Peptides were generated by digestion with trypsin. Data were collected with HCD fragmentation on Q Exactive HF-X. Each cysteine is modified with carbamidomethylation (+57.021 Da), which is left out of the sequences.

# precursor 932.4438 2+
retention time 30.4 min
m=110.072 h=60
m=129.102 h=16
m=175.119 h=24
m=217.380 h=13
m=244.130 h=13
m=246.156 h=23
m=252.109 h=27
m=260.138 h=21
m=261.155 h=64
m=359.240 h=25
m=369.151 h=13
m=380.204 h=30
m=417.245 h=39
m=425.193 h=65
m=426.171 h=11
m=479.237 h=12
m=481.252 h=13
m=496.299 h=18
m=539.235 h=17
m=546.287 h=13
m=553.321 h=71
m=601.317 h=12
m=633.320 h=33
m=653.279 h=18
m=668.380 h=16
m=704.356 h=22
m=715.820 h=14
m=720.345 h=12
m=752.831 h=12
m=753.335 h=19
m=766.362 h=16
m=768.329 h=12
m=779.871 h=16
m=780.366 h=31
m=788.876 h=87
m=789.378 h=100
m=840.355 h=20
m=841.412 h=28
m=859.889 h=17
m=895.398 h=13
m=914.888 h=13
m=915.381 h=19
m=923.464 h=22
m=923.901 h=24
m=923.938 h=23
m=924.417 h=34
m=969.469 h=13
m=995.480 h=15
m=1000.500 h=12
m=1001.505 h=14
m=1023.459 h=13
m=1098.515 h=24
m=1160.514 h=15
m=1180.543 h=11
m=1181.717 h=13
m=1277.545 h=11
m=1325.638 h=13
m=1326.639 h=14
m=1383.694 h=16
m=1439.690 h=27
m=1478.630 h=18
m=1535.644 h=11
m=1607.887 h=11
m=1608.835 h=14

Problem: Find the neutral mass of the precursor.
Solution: By the relation M = (m/z − 1.00728) × 2, M is 1862.873 Da.

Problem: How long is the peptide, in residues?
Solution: A total of 16 residues.

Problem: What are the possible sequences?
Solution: TWHNNIEQHASEGVNK
Reliability: almost certain, 99%

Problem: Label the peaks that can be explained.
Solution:
m/z 110.072: Imm-H
m/z 129.102: y1-H2O
m/z 244.130: y2-NH3
m/z 252.109: internal HN
m/z 260.138: a2
m/z 261.155: y2
m/z 417.245: y4
m/z 425.193: b3
m/z 479.237: internal HNNI
m/z 539.235: b4
m/z 546.287: y5
m/z 633.320: y6
m/z 653.279: b5
m/z 704.356: y7
m/z 720.345: y13^2+
m/z 752.831: b13^2+
m/z 753.335: b13^2+ iso1
m/z 766.362: b6
m/z 779.871: y14-H2O^2+
m/z 780.366: y14-NH3^2+
m/z 788.876: y14^2+
m/z 789.378: y14^2+ iso1
m/z 841.412: y8
m/z 895.398: b7
m/z 969.469: y9
m/z 1023.459: b8
m/z 1098.515: y10
m/z 1160.514: b9
m/z 1325.638: y12
m/z 1326.639: y12 iso1
m/z 1439.690: y13

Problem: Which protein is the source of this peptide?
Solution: Rab-type small gtp-binding protein (A0A0F7SNR7), residues 102 to 117.

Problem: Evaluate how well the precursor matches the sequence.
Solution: Theory gives m/z 932.4403; the error is then +3.8 ppm.